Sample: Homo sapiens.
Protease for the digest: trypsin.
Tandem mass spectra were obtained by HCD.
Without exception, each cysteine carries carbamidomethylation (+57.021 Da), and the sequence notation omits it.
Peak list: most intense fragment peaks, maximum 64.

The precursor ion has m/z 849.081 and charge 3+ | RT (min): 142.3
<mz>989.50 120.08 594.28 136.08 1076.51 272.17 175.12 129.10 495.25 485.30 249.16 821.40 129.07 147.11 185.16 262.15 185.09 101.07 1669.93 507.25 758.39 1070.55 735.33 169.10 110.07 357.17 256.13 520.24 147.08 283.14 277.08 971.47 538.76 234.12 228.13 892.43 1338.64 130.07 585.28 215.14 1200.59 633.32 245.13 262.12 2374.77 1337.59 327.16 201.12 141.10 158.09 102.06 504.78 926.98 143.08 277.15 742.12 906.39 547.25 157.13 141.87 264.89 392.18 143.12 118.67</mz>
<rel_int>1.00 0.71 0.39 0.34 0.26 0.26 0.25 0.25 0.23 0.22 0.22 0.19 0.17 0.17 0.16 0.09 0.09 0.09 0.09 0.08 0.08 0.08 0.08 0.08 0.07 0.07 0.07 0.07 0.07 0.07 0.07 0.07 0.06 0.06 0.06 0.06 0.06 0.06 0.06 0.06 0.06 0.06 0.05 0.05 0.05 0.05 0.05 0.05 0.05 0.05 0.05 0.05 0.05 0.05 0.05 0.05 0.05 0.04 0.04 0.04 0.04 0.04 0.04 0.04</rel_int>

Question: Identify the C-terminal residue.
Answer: Arginine (R)

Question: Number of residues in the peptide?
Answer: Number of residues: 23.

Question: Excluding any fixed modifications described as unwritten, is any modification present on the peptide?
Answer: Reportable modification: yes; oxidation on M7.

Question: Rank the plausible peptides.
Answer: YLQDLLM[+15.9949]ESVNFSPANLSSTGSR [0.99]

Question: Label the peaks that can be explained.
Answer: {"imm(Q)": 101.07, "imm(E)": 102.06, "imm(F)": 120.08, "imm(Y)": 136.08, "int(PA-CO)": 141.10, "y1-NH3": 158.09, "int(PA)": 169.10, "y1": 175.12, "int(SP)": 185.09, "int(NL)": 228.13, "int(NF-CO)": 234.12, "y2-NH3": 245.13, "a2": 249.16, "int(SPA)": 256.13, "int(NF)": 262.12, "y2": 262.15, "int(M[+15.9949]E)": 277.08, "b2": 277.15, "int(PAN)": 283.14, "int(LQD)": 357.17, "y10^2": 495.25, "y5": 507.25, "b4": 520.24, "y11^2": 538.76, "y6": 594.28, "b5": 633.32, "y8": 821.40, "y9": 892.43, "y10-H2O": 971.47, "y10": 989.50, "y11": 1076.51}

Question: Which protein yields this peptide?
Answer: HAUS augmin-like complex subunit 1 (HAUS1, Q96CS2), residues 71 to 93.